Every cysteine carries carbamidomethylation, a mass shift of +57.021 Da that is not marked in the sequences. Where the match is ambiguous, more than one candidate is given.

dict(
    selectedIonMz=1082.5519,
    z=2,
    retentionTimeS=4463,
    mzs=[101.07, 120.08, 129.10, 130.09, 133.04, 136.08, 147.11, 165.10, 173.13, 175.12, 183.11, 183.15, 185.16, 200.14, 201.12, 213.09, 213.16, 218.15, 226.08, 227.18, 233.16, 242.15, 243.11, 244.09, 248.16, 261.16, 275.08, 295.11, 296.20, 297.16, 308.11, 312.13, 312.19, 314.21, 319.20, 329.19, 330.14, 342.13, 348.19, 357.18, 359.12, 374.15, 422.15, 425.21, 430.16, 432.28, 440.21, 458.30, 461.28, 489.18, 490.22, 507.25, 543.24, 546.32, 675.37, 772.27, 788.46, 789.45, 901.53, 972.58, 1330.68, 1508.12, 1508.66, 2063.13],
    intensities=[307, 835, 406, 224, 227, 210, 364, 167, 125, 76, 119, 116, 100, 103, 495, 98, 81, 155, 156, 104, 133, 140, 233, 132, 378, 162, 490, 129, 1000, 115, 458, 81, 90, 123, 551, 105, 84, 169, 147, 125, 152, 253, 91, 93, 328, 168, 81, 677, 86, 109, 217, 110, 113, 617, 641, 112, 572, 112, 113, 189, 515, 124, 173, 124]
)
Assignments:
147.11	y1 +K
218.15	y2 +A
319.20	y3 +T
432.28	y4 +L
546.32	y5 +N
675.37	y6 +E
788.46	y7 +I
901.53	y8 +I
972.58	y9 +A
1330.68	y12 +DQD
201.12	b2 +LS
314.21	b3 +L
461.28	b4 +F
129.10	y1-H2O
130.09	y1-NH3
200.14	y2-H2O
183.11	b2-H2O
296.20	b3-H2O
173.13	a2
227.18	int II
233.16	int LF-CO
244.09	int DQ
261.16	int LF
275.08	int CN
308.11	int FC
348.19	int SLF
357.18	int IEN
359.12	int DQD
374.15	int CNV
422.15	int FCN
430.16	int DQDA
101.07	imm. Q
120.08	imm. F
133.04	imm. C(cam)
Proposed sequence: LSLFCNVDQDAIIENLTAK
Confidence: 0.99
PTMs: only the fixed ones
Molecular formula: C94H154N24O32S
Calculated monoisotopic mass: 2163.0882 Da
Precursor mass error: +0.5 ppm
Matched intensity: 70%
Bond coverage: 13 of 18
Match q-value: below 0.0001
From protein: CTP synthase (pyrG, A0A0B7GX09)
Observed mass: 2163.089 Da

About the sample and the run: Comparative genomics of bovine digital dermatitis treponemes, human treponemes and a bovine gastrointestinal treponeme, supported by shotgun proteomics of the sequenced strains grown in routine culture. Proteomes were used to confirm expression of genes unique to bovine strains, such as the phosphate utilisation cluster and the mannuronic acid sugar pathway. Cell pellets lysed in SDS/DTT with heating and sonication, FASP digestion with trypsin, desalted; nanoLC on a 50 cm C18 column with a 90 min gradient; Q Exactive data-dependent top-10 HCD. Sample conditions: material: cell pellet. Protease: trypsin. Instrument = Q Exactive.